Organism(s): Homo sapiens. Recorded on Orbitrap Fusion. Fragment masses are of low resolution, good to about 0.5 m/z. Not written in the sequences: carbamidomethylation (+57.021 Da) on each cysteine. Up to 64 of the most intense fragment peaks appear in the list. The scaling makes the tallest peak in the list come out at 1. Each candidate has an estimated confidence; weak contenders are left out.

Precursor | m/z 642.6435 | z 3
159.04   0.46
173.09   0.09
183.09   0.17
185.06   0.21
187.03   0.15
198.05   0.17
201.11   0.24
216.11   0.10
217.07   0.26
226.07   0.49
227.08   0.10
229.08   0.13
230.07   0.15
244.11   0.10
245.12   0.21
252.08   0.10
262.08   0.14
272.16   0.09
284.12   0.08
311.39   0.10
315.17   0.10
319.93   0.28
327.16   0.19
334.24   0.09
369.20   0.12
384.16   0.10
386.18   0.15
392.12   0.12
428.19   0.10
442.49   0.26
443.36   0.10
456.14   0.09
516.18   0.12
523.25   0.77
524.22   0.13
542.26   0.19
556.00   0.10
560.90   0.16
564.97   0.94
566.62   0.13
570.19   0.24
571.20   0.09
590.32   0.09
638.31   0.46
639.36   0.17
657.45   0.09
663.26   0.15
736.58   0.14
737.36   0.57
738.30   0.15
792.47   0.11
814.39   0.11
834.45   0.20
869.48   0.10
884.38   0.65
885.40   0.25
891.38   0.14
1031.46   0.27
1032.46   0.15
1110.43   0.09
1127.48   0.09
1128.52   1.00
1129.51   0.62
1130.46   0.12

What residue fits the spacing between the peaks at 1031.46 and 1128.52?
Here the gap is 97.06, a match for proline (P) with its residue mass of 97.05.

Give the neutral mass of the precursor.
1924.909 Da, which is the difference m/z − 1.00728 multiplied by 3.

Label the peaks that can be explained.
mz,ion
185.06,y1 +R[Label:13C(6)15N(4)]
272.16,y2 +S
386.18,y3 +N
523.25,y4 +H
262.08,y4(2+)
638.31,y5 +D
737.36,y6 +V
884.38,y7 +F
1031.46,y8 +F
516.18,y8(2+)
1128.52,y9 +P
564.97,y9(2+)
229.08,b2 +ID
201.11,a2
369.20,y3-NH3 or y6(2+)
159.04,imm(W)
524.22,y4+i
639.36,y5+i
738.30,y6+i
885.40,y7+i
1032.46,y8+i
1129.51,y9+i

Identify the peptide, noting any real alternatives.
IDPQTGWPFFVDHNSR[Label:13C(6)15N(4)]
Chance of being right: 0.99

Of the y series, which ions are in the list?
y1, y2, y3, y4, y5, y6, y7, y8 and y9.